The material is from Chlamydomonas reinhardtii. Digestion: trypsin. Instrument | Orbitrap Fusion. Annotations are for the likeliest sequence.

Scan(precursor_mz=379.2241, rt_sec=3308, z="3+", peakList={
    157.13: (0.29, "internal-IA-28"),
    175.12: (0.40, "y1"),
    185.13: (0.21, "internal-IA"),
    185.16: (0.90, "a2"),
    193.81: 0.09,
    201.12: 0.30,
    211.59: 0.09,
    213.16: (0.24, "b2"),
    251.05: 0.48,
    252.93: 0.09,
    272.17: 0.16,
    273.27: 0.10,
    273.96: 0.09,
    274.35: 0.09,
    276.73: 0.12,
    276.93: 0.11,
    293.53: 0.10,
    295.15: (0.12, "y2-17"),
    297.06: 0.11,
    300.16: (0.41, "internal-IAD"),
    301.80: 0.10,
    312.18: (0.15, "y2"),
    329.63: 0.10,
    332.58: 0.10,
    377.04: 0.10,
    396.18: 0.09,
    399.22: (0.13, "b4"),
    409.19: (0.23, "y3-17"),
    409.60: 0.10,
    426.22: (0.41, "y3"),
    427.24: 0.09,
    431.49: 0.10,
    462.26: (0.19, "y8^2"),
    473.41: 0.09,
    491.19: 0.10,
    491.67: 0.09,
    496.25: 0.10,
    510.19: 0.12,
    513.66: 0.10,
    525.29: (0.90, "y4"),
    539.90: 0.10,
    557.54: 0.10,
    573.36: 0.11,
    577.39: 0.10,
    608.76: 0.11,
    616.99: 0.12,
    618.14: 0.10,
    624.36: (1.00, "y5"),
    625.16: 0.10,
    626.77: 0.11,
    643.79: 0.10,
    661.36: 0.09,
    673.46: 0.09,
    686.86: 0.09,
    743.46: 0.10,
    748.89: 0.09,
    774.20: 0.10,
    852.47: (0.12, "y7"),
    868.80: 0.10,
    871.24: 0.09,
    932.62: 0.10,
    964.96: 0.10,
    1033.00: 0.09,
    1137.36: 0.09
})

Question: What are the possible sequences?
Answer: VIADIVVNHR
Reliability: very high

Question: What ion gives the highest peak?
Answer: You are looking at y5 at m/z 624.36, which corresponds to the last 5 residues (VVNHR), charge 1+.

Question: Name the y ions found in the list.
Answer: y1, y2, y3, y4, y5, y7 and y8.